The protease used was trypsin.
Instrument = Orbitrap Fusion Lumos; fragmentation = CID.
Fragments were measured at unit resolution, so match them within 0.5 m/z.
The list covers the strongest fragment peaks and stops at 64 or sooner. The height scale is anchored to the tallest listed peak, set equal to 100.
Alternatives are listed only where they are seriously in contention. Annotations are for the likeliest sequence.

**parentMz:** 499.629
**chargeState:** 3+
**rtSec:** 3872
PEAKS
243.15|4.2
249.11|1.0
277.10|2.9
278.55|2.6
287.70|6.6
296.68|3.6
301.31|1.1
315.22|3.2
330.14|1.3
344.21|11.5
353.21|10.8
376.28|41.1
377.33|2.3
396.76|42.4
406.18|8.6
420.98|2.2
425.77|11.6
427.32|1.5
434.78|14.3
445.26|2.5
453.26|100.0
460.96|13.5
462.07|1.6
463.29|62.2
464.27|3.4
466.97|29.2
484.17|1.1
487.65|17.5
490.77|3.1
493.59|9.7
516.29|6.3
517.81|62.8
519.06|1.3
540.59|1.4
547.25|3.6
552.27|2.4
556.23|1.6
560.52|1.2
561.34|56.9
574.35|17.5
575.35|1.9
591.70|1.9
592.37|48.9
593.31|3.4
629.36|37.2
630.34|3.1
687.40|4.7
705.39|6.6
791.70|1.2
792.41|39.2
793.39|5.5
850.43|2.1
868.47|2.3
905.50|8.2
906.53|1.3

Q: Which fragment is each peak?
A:
376.28: y1
463.29: y2
592.37: y3
296.68: y3²⁺
705.39: y4
353.21: y4²⁺
868.47: y5
434.78: y5²⁺
516.29: b3
629.36: b4
315.22: b4²⁺
792.41: b5
396.76: b5²⁺
905.50: b6
453.26: b6²⁺
517.81: b7²⁺
561.34: b8²⁺
574.35: y3-H2O
687.40: y4-H2O
344.21: y4-H2O²⁺
850.43: y5-H2O
425.77: y5-H2O²⁺
552.27: b8-H2O²⁺
493.59: p-H2O³⁺
377.33: y1 isotope
464.27: y2 isotope
575.35: y3-H2O isotope
593.31: y3 isotope
630.34: b4 isotope
793.39: b5 isotope
906.53: b6 isotope

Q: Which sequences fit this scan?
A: [TMT6plex]-SQAIYLESK[TMT6plex] 0.99

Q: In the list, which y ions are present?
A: y1, y2, y3, y4 and y5.